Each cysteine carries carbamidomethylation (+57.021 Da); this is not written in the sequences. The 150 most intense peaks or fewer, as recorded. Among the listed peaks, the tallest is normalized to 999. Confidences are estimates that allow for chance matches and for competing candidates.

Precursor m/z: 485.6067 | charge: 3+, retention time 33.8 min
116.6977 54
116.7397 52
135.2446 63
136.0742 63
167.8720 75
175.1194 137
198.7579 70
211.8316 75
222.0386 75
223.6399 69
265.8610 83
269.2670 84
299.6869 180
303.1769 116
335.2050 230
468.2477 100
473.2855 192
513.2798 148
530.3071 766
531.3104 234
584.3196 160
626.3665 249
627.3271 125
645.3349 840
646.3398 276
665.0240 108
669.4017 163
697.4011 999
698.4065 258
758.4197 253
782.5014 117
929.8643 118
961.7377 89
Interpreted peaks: 175.1194 -> y1 +R | 303.1769 -> y2 +Q | 473.2855 -> y4 +GL | 530.3071 -> y5 +G | 645.3349 -> y6 +D | 758.4197 -> y7 +L | 513.2798 -> b4 | 626.3665 -> b5 +L | 697.4011 -> b6 +A | 627.3271 -> y6-H2O | 531.3104 -> y5 isotope | 646.3398 -> y6 isotope | 698.4065 -> b6 isotope
Best match: LQRDLALDGGLQR (prob. 0.99)
Elemental formula: C61H107N21O20; Theoretical neutral mass: 1453.8001 Da; Share of listed intensity explained: 69%; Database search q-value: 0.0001; Protein: Partitioning defective 6 homolog gamma (PARD6G, Q9BYG4); Residues the ladder does not order: L1-D4, G10-L11

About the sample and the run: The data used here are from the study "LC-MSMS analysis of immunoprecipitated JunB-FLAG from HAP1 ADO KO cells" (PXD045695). Sample origin: Homo sapiens. Sample conditions: strain: HAP1; material: cells; genotype: ADO knockout, transfected with JUNB-FLAG plasmid; health: chronic myelogenous leukemia derived cell line; treatment: non-targeting control siRNA; dose: 25 nM siRNA; medium: IMDM; extract: JUNB-FLAG immunoprecipitation (Flag-Trap), Arg-C digest. For these measurements the instrument was Orbitrap Eclipse and fragmentation was done by HCD.